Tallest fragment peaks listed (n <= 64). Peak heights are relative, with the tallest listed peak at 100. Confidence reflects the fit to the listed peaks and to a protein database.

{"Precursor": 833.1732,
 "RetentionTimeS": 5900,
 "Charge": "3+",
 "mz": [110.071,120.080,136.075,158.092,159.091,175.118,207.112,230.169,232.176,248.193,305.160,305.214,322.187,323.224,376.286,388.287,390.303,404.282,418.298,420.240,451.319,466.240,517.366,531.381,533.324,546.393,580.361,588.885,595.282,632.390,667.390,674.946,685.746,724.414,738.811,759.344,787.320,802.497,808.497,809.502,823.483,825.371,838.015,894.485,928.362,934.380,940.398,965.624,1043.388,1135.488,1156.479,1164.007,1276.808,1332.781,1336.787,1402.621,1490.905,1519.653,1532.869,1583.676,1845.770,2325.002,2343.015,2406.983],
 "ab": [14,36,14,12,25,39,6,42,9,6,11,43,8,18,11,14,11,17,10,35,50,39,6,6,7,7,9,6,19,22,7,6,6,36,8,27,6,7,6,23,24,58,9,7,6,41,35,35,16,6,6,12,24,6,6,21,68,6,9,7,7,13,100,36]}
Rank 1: [+304.2071]-DLK[+304.2071]PLTVDLAVGSEK[+304.2071] - 0.99
PTMs: a TMTpro tag on the N-terminus, a TMTpro tag on K3 and a TMTpro tag on K15; Elemental formula: C94[13C]21H196N20[15N]6O33; Monoisotopic mass: 2496.4985 Da; Error: -0.3 ppm; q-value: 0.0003; Source protein: Nik-related protein kinase (Nrk, Q9R0G8)
Matched peaks:
- 305.214: cleaved tag
- 420.240: b1
- 451.319: y1
- 533.324: b2
- 580.361: y2
- 667.390: y3
- 724.414: y4
- 802.497: b9++
- 823.483: y5
- 838.015: b10++
- 965.624: b3
- 1276.808: b6
- 1490.905: b8
- 1532.869: y12

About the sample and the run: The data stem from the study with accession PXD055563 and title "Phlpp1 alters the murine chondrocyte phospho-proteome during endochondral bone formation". Species: Mus musculus. Sample details: material: chondrocytes; extract: total protein (unenriched); fraction: 11. Protein digestion was performed with trypsin. For these measurements the instrument was Orbitrap Fusion Lumos.